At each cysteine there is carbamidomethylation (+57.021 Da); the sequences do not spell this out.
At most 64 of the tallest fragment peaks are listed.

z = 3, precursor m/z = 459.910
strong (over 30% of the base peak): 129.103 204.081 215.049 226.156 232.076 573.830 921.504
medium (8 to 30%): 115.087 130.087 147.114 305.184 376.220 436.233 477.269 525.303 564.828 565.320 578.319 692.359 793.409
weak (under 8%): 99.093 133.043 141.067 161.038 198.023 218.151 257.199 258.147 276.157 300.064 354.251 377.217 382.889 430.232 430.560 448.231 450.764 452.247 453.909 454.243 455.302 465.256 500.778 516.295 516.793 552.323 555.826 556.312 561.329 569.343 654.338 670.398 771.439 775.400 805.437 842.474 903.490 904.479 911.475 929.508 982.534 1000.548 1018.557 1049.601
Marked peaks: 129.103 is y1-H2O, 130.087 is y1-NH3, 133.043 is imm(C(cam)), 147.114 is y1, 204.081 is a2, 218.151 is y2, 226.156 is internal-PK, 232.076 is b2, 257.199 is internal-KK, 305.184 is y3, 354.251 is internal-PKK, 376.220 is y4, 377.217 is y4 iso1, 382.889 is y11(3+), 436.233 is y12(3+), 452.247 is y9-H2O(2+), 453.909 is p-H2O(3+), 455.302 is internal-PKKT, 477.269 is y5, 516.295 is y10-H2O(2+), 516.793 is y10-NH3(2+), 525.303 is y10(2+), 564.828 is y11-H2O(2+), 565.320 is y11-NH3(2+), 569.343 is internal-PKKTN, 573.830 is y11(2+), 578.319 is y6, 670.398 is internal-PKKTNT, 692.359 is y7, 775.400 is y8-H2O, 793.409 is y8, 903.490 is y9-H2O, 904.479 is y9-NH3, 921.504 is y9, 1049.601 is y10
Ranking:
1) ACPKKTNTTASAK (high, 99%)
Molecular formula: C56H100N18O20S; Cleavages seen: 12 of 12; From protein: Treacle protein (TCOF1, Q13428); Residues: 643-655; Protein's organism: Homo sapiens; Neutral mass: 1376.708 Da; Order not shown by the fragments: none

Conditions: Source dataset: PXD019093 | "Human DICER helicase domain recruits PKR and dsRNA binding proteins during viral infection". The sample under study is from Homo sapiens. The study asks how the RNase DICER takes part in the antiviral response of human cells. It maps the DICER interactome by anti-HA immunoprecipitation and mass spectrometry in DICER-knockout HEK293T cells complemented with FLAG-HA-tagged DICER. These cells were mock-infected or infected with Sindbis virus or Semliki forest virus, and anti-MYC immunoprecipitation served as the control. Sample details: material: cell lysate; treatment: Semliki forest virus infection; extract: anti-HA immunoprecipitation. The mass spectrometer used for acquisition was Q Exactive.